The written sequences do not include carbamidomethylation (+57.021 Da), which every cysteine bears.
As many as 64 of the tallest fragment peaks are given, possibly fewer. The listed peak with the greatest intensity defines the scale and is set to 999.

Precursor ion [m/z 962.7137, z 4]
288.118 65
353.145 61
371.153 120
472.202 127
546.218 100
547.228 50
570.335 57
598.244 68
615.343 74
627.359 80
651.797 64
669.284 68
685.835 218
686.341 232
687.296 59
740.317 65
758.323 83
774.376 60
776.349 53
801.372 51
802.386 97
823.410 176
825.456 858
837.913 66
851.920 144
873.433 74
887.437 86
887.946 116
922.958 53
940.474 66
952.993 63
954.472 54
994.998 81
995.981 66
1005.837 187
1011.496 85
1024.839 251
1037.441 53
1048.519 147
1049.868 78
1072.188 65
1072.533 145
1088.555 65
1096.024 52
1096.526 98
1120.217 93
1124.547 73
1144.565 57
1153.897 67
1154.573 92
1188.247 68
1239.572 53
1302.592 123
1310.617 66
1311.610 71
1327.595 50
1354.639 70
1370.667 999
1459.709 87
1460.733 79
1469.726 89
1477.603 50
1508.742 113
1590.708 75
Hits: {"ADTTTGSAAGPPLSEDDKLQGAASHVPEGFDPTGPAGLGR": "90%"}
Modifications: none
Elemental formula: C163H255N47O61
Share of listed intensity explained: 59%
From protein: Histone-lysine N-methyltransferase EHMT1 (EHMT1, Q9H9B1)
Protein positions: 667-706
Protein's organism: Homo sapiens
Annotated peaks: {"y14": 1370.667, "y9": 825.456, "y31³⁺": 1024.839, "y14²⁺ M+1": 686.341, "y14²⁺": 685.835, "y30³⁺": 1005.837, "y32³⁺": 1048.519, "b5-H2O": 472.202, "b4-H2O": 371.153, "int. PEGFD": 546.218, "y35³⁺": 1120.217, "y15": 1469.726, "y29²⁺": 1459.709, "b9-H2O": 758.323, "y7": 627.359, "y27²⁺": 1354.639, "y36³⁺": 1153.897, "y10": 940.474, "b3": 288.118, "y33³⁺": 1072.188, "b8-H2O": 687.296, "y12": 1144.565, "y6": 570.335, "b26²⁺": 1239.572, "b9": 776.349, "b6": 547.228}

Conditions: The sample is from Homo sapiens. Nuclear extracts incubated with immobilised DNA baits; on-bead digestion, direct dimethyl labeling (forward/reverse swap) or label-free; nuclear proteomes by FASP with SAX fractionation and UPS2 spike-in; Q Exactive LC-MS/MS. Conditions of this sample: strain: K562; treatment: none (nuclear proteome); extract: nuclear extract, FASP digest; method: label-free, SAX fractionation; fraction: SAX pH 3. Protease for the digest: trypsin. Ions fragmented via HCD.